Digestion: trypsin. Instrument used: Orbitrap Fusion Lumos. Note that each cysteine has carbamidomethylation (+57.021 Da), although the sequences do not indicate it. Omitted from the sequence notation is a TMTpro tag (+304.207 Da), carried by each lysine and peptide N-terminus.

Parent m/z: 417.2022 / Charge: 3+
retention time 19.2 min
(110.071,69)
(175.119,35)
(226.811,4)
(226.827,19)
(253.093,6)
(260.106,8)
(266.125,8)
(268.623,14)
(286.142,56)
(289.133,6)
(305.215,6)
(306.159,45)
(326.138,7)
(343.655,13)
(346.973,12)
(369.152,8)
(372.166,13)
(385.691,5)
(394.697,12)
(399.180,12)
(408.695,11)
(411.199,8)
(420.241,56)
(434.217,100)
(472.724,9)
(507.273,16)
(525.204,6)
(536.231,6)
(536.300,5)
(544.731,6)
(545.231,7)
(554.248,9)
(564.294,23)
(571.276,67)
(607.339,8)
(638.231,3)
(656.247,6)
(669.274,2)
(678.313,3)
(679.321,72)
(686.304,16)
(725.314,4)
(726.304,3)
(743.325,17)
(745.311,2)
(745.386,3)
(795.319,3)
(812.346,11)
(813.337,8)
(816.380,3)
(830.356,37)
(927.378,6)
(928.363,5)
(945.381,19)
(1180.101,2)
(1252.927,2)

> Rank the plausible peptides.
* DSGDHQMR - 99%

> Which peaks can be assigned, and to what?
175.119 is y1, 306.159 is y2, 434.217 is y3, 571.276 is y4, 286.142 is y4++, 686.304 is y5, 343.655 is y5++, 743.325 is y6, 372.166 is y6++, 830.356 is y7, 420.241 is b1, 507.273 is b2, 564.294 is b3, 679.321 is b4, 816.380 is b5, 408.695 is b5++, 472.724 is b6++, 289.133 is y2-NH3, 554.248 is y4-NH3, 669.274 is y5-NH3, 725.314 is y6-H2O, 726.304 is y6-NH3, 812.346 is y7-H2O, 813.337 is y7-NH3, 536.300 is a3, 411.199 is parent-H2O+++, 253.093 is int. DH, 260.106 is int. QM, 266.125 is int. HQ, 110.071 is imm. H, 305.215 is cleaved tag

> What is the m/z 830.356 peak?
The peak at m/z 830.356 comes from y7, that is, the last 7 residues (SGDHQMR), charge 1+.